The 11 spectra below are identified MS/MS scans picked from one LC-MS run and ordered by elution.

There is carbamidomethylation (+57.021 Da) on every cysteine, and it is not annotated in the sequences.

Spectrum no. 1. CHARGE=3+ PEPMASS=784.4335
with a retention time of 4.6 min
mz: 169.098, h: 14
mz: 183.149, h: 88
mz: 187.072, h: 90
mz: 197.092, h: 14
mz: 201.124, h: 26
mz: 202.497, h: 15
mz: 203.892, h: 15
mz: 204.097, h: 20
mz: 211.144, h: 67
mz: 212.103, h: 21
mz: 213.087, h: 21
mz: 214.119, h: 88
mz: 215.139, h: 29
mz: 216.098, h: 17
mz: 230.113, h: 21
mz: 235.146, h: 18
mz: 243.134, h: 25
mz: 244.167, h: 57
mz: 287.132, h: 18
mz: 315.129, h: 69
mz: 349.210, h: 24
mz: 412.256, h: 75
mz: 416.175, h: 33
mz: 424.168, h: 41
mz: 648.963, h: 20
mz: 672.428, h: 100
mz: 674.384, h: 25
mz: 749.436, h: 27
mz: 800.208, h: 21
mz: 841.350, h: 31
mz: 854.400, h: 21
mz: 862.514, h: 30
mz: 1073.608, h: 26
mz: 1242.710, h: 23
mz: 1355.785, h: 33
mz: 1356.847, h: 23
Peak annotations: b2 (187.072) | a3 (287.132) | b3 (315.129) | y3 (349.210) | b4 (416.175) | y6 (672.428) | y11 (1242.710) | y12 (1355.785)
Peptide call: DAQTPIIQELDVNNKPLLTTK
Reliability: probable
Modifications: none; Order not fixed by the main ion series: D1-A2, P5-E9, D11-K15, P16-L18, T19-K21

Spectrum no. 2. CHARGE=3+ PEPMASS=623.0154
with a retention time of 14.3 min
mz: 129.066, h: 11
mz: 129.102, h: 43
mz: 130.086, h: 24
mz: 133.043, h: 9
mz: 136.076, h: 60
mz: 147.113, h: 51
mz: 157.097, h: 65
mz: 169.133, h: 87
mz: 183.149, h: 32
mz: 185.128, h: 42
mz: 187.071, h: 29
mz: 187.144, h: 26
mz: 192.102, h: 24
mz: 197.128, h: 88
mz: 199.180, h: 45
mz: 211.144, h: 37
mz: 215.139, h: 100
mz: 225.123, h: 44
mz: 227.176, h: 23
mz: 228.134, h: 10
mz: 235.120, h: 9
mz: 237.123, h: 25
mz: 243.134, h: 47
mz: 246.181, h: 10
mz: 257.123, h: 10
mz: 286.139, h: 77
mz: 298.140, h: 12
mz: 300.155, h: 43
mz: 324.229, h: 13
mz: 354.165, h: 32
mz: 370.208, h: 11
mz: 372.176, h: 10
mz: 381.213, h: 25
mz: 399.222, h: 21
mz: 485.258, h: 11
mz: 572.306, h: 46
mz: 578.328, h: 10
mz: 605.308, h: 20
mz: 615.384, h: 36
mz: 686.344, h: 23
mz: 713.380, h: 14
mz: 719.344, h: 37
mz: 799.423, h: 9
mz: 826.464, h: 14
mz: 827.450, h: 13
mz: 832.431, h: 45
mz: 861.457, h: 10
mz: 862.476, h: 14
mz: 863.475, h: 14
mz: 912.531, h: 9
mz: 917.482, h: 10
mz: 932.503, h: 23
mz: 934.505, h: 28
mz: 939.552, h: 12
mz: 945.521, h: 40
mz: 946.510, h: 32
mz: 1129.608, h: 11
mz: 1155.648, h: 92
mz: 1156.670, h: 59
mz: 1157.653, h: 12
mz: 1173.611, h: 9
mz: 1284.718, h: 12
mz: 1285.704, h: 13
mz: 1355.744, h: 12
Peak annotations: a2 (129.102) | y1-NH3 (130.086) | y1 (147.113) | b2 (157.097) | b3 (286.139) | AEP internal (298.140) | GEI internal (300.155) | PLL internal (324.229) | y3 (381.213) | b4 (399.222) | y10++ (578.328) | y5 (605.308) | y6 (719.344) | y7 (832.431) | y8 (945.521) | y8 13C (946.510) | y10 (1155.648) | y10 13C (1156.670) | y10 13C2 (1157.653) | y12 (1355.744)
Peptide call: VGEIIAEPLLLNSHFSK
Reliability: confident
Modifications: none; Order not fixed by the main ion series: V1-G2, A6-E7, P8-L9, S13-H14, F15-S16

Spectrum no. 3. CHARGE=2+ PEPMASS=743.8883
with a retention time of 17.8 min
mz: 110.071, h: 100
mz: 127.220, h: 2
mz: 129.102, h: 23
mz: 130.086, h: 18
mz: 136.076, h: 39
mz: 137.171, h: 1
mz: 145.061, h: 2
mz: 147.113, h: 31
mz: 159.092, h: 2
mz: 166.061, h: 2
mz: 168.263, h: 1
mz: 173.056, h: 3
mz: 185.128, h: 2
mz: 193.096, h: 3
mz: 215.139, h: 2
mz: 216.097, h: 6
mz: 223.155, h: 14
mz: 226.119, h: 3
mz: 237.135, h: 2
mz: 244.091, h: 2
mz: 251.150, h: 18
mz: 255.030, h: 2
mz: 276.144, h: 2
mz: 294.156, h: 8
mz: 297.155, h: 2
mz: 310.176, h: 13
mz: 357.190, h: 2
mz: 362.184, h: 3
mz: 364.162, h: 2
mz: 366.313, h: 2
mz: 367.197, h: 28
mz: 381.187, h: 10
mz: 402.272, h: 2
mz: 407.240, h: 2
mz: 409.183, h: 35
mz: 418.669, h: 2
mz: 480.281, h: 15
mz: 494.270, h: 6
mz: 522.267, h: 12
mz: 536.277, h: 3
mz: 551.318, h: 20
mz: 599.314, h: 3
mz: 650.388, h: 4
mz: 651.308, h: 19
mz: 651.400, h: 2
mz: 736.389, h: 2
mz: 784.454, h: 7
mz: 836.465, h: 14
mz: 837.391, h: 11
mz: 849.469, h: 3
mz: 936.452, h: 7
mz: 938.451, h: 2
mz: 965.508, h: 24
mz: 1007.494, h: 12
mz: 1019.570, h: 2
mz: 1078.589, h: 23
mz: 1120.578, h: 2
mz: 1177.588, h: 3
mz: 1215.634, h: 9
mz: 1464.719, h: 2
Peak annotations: immonium H (110.071) | y1-H2O (129.102) | y1-NH3 (130.086) | immonium Y (136.076) | a2 (145.061) | y1 (147.113) | immonium W (159.092) | b2 (173.056) | AL internal (185.128) | HL-CO internal (223.155) | VH internal (237.135) | HL internal (251.150) | GVH internal (294.156) | y2 (310.176) | WVA internal (357.190) | y3 (367.197) | a4 (381.187) | GVHL internal (407.240) | b4 (409.183) | y4 (480.281) | a5 (494.270) | b5 (522.267) | y5 (551.318) | y6 (650.388) | b6 (651.308) | y6 13C (651.400) | y7 (836.465) | b7 (837.391) | b8 (936.452) | y8 (965.508) | b9 (1007.494) | y9 (1078.589) | b10 (1120.578) | b11 (1177.588)
Peptide call: DGVHLEWVALGYK
Reliability: confident
Modifications: none; Protein's organism: Helicobacter pylori; Order not fixed by the main ion series: D1-G2, V3-H4

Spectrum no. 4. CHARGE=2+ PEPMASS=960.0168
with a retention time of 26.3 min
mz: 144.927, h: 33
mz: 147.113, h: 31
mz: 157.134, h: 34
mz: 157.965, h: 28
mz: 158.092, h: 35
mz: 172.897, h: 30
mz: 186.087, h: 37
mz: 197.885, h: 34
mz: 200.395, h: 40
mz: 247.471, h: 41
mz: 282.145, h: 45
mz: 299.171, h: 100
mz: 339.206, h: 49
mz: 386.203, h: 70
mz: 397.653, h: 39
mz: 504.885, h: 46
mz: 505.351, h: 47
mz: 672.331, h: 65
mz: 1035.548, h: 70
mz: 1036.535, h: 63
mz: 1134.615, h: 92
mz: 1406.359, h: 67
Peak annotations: y1 (147.113) | a2 (158.092) | b2 (186.087) | b3-NH3 (282.145) | b3 (299.171) | b4 (386.203) | b7 (672.331) | y10 (1035.548) | y10 13C (1036.535) | y11 (1134.615)
Peptide call: NALSSQAIVATSMSNLALK
Reliability: probable
Modifications: none; Order not fixed by the main ion series: N1-A2, S5-A7, A10-L18

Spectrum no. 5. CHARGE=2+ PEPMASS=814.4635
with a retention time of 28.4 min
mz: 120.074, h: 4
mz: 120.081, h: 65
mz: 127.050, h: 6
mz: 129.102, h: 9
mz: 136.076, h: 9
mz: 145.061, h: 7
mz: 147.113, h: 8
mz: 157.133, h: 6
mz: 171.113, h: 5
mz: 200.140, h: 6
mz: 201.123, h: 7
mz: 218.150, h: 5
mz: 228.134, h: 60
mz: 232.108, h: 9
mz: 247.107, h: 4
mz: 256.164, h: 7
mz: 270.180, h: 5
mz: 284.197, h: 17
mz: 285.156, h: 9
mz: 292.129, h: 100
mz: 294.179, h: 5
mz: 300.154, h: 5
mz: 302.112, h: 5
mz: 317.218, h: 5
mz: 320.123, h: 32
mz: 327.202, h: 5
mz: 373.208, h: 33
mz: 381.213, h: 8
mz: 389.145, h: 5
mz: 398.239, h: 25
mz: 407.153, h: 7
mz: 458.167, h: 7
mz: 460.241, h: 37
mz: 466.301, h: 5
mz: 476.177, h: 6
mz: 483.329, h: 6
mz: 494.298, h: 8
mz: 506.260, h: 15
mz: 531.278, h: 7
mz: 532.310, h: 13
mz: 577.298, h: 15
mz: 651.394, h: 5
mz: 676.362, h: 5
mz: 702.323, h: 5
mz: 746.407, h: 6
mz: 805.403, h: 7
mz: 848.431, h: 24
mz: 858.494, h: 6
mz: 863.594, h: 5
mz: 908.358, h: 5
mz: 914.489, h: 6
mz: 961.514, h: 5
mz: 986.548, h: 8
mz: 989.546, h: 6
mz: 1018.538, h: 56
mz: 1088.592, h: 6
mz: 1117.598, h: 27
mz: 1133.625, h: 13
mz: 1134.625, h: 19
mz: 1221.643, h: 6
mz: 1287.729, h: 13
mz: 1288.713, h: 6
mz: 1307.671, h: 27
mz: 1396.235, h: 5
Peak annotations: y1-H2O (129.102) | y1 (147.113) | a2 (200.140) | y2-NH3 (201.123) | y2 (218.150) | b2 (228.134) | GLV internal (270.180) | IGL internal (284.197) | NIG internal (285.156) | y3 (317.218) | GLVG internal (327.202) | b4-NH3 (381.213) | b4 (398.239) | b5-NH3 (494.298) | y6 (532.310) | y9 (848.431) | y10 (961.514) | y11 (1018.538) | y12 (1117.598)
Peptide call: LNIGLVGLGCVGSAVAK
Reliability: confident
Modifications: only the fixed ones; Protein's organism: Helicobacter pylori; Order not fixed by the main ion series: L1-N2, I3-G4, G9-V11, G12-A14

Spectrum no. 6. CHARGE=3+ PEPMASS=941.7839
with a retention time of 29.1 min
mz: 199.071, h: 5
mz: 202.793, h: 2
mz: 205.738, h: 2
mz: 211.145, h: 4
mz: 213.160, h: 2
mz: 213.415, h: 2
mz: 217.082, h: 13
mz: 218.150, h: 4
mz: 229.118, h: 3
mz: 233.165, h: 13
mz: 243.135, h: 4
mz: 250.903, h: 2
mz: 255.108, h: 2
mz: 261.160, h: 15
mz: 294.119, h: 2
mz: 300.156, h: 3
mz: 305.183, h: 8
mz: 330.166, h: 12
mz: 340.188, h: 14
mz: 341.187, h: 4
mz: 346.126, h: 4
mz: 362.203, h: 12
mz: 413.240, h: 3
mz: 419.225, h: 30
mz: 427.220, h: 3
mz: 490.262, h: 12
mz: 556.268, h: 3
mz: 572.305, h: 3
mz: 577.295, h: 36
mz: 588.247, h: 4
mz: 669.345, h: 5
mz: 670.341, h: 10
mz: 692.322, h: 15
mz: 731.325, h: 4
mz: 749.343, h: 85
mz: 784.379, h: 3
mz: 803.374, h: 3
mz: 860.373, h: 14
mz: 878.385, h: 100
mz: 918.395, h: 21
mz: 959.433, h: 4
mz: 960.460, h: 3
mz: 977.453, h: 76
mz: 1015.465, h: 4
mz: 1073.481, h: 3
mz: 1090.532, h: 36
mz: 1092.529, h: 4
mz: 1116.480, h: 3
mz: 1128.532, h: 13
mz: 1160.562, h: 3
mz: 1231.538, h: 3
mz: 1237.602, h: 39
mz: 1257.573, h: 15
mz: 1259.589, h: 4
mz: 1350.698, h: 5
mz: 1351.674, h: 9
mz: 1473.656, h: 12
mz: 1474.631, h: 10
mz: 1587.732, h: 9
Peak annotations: ES-H2O internal (199.071) | PL internal (211.145) | LV internal (213.160) | ES internal (217.082) | y2 (218.150) | VE internal (229.118) | IF-CO internal (233.165) | LE internal (243.135) | IF internal (261.160) | b3 (300.156) | y3 (305.183) | LES internal (330.166) | PLE internal (340.188) | KDP internal (341.187) | ESE internal (346.126) | y4 (362.203) | y5 (419.225) | PLES internal (427.220) | y6 (490.262) | PLESE internal (556.268) | y7 (577.295) | b5 (588.247) | PLESEI internal (669.345) | y8 (692.322) | y9-H2O (731.325) | y9 (749.343) | b7 (803.374) | y10-H2O (860.373) | y10 (878.385) | b8 (918.395) | y11-H2O (959.433) | y11 (977.453) | b9 (1015.465) | y12 (1090.532) | b10 (1128.532) | y13 (1237.602) | b11 (1257.573) | y14 (1350.698) | b13 (1473.656)
Peptide call: LADCQSKDPLESEIFLVEGDSAGGSAK
Reliability: confident
Modifications: only the fixed ones; Protein's organism: Helicobacter pylori; Order not fixed by the main ion series: L1-D3, C4-Q5, S6-K7, S12-E13, A26-K27

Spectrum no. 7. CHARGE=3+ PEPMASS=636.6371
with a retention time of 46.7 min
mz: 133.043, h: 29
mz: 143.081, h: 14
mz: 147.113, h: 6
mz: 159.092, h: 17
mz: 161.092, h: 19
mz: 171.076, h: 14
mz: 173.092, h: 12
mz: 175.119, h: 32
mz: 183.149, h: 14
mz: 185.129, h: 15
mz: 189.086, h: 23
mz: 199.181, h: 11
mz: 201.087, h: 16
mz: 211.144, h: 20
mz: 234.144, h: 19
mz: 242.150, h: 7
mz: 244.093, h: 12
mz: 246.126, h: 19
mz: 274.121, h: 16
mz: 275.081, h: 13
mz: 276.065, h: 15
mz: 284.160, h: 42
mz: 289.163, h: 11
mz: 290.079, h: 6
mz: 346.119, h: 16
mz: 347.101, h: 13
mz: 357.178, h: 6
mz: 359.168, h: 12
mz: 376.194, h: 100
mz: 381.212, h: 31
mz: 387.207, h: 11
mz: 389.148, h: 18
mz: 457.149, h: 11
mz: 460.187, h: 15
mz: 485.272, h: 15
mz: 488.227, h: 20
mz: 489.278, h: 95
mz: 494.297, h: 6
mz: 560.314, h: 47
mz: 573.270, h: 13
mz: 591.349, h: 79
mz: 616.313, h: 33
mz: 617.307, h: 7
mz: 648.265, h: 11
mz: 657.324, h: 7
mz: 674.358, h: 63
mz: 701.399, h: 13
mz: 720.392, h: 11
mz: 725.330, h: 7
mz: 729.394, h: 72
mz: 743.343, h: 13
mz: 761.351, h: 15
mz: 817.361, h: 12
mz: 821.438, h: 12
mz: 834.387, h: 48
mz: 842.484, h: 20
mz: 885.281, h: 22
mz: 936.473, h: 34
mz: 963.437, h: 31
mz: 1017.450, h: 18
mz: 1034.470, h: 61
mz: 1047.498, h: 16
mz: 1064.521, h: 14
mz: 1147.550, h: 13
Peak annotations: immonium C(cam) (133.043) | a2 (161.092) | b2-H2O (171.076) | AE-CO internal (173.092) | y1 (175.119) | LA internal (185.129) | b2 (189.086) | AE internal (201.087) | CL-CO internal (246.126) | CL internal (274.121) | CN internal (275.081) | DC internal (276.065) | b3-H2O (284.160) | y2 (289.163) | EC internal (290.079) | CNA internal (346.119) | ADC internal (347.101) | y3-NH3 (359.168) | y3 (376.194) | CLI internal (387.207) | DCL internal (389.148) | LADC internal (460.187) | y4 (489.278) | y5 (560.314) | b6 (648.265) | y6 (674.358) | b7-H2O (743.343) | b7 (761.351) | y7-NH3 (817.361) | y7 (834.387) | y8 (963.437) | y9-NH3 (1017.450) | y9 (1034.470) | y10 (1147.550)
Peptide call: STLADCLIAECNAISNR
Reliability: confident
Modifications: only the fixed ones; Protein's organism: Helicobacter pylori; Order not fixed by the main ion series: S1-T2, L3-C6
Likely also present: KLQDMILQDTEPLFSK, 3+, precursor 636.01. Ions: y1 (147.113) | y2 (234.144) | y3 (381.212) | b4 (485.272) | y4 (494.297) | y5 (591.349) | b5 (616.313) | y6 (720.392) | b6 (729.394) | y7 (821.438) | b7 (842.484) | y8 (936.473) | y9 (1064.521)

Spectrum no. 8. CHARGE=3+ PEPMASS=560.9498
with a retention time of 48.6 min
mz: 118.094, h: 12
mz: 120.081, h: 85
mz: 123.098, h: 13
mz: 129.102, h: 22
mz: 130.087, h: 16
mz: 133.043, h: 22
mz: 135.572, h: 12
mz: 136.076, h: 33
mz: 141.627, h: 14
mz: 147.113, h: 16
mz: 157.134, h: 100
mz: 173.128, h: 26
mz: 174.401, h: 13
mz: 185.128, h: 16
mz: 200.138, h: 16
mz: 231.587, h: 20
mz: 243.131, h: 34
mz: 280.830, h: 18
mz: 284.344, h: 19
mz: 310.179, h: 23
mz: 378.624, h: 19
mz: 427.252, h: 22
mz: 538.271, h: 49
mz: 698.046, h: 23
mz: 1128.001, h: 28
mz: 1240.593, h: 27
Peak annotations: y1-H2O (129.102) | y1-NH3 (130.087) | immonium C(cam) (133.043) | immonium Y (136.076) | y1 (147.113) | a2 (157.134) | b2 (185.128) | LE internal (243.131) | y2 (310.179) | b4 (427.252) | y4 (538.271) | b11 (1240.593)
Peptide call: ALELLESLNCPMYK
Reliability: probable
Modifications: only the fixed ones; Protein's organism: Helicobacter pylori; Order not fixed by the main ion series: A1-L2, E3-L4, L5-C10

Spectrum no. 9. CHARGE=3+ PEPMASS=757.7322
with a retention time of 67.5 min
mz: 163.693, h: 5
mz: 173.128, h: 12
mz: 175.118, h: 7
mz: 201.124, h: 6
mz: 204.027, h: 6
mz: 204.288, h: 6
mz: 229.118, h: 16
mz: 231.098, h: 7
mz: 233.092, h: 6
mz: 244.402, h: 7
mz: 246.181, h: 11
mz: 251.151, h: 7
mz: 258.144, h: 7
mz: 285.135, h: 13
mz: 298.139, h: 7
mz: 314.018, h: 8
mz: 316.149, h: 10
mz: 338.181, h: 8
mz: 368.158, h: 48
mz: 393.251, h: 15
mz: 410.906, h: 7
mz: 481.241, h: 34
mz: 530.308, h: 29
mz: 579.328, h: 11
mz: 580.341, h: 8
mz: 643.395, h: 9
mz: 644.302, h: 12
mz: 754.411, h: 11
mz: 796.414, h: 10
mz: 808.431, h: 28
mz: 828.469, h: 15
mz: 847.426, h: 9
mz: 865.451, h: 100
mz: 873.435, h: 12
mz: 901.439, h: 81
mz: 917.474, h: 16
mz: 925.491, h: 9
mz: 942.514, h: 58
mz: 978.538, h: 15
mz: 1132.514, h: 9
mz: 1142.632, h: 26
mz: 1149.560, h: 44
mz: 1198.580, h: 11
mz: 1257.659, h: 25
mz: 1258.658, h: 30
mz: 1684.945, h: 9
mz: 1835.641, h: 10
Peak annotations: SL-CO internal (173.128) | SL internal (201.124) | ID internal (229.118) | b2 (231.098) | y2 (246.181) | HL internal (251.151) | SGL internal (258.144) | HF internal (285.135) | IDS-H2O internal (298.139) | IDS internal (316.149) | b3 (368.158) | y3 (393.251) | b4 (481.241) | y4 (530.308) | y5 (643.395) | b5 (644.302) | y7 (828.469) | a8 (873.435) | b8 (901.439) | y8-NH3 (925.491) | y8 (942.514) | y10 (1142.632) | b11-H2O (1198.580) | y11 (1257.659) | y11 13C (1258.658)
Peptide call: TEHLYSGLIDSLNANLHFVK
Reliability: confident
Modifications: none; Order not fixed by the main ion series: T1-E2, S6-L8, S11-L12, A14-N15, V19-K20

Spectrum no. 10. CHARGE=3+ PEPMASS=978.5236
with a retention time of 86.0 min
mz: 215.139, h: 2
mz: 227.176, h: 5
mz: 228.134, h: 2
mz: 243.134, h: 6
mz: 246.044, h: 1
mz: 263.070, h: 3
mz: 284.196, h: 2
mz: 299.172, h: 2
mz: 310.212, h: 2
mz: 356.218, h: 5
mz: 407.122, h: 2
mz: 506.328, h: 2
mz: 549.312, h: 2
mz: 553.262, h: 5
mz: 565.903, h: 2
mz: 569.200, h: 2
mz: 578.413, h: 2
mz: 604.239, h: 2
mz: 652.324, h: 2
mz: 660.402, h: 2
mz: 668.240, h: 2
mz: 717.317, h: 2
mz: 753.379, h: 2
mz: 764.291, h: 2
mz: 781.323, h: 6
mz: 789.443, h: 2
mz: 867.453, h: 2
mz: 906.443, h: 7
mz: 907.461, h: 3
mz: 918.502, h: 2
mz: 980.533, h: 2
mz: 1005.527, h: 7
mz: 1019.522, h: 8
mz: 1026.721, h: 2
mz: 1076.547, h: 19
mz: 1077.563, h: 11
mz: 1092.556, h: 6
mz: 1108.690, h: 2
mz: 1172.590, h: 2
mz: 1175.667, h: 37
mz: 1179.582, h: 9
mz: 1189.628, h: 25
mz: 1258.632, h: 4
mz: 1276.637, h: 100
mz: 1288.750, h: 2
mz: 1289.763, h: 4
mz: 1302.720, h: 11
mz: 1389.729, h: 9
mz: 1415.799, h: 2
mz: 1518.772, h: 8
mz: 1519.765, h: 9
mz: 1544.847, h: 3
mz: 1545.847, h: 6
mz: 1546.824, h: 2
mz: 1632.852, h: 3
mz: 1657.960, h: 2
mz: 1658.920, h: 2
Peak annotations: IE-CO internal (215.139) | LL internal (227.176) | b2 (228.134) | IE internal (243.134) | LGL internal (284.196) | b3 (299.172) | LIE internal (356.218) | b5 (549.312) | y6 (660.402) | y7 (789.443) | b8 (906.443) | b8 13C (907.461) | y8 (918.502) | y9 (1005.527) | b9 (1019.522) | b10 (1076.547) | b10 13C (1077.563) | y10 (1092.556) | b11-NH3 (1172.590) | y11 (1179.582) | b11 (1189.628) | y12-H2O (1258.632) | y12 (1276.637) | b12 (1302.720) | y13 (1389.729) | b13 (1415.799) | y14 (1518.772) | y14 13C (1519.765) | b14 (1544.847)
Peptide call: NIALHDNQLGLLIEIPSSSEETSAILR
Reliability: confident
Modifications: none; Order not fixed by the main ion series: N1-I2, L4-H5, D6-Q8, T22-R27

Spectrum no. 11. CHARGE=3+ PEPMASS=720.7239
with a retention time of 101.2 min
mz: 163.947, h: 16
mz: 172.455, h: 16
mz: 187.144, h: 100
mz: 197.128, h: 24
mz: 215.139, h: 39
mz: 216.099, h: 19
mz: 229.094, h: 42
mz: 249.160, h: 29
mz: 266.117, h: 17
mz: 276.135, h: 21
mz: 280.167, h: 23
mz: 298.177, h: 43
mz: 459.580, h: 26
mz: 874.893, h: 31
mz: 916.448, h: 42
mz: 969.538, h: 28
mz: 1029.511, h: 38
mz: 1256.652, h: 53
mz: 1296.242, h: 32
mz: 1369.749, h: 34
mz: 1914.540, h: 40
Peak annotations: a2 (187.144) | b2-H2O (197.128) | b2 (215.139) | SQ internal (216.099) | b3-H2O (298.177) | y7 (916.448) | y8 (1029.511) | y10 (1256.652) | y11 (1369.749)
Peptide call: ITTIFSQINILDFEYSKK
Reliability: probable
Modifications: none; Order not fixed by the main ion series: I1-T2, T3-Q7, N9-I10, D12-K18

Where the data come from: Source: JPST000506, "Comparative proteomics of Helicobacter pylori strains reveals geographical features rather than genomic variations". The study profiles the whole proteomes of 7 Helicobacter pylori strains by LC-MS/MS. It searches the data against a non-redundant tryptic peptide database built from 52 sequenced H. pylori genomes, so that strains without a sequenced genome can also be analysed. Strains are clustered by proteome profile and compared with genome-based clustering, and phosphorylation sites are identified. Recorded for this sample: organism: Helicobacter pylori. Proteolytic enzyme: trypsin.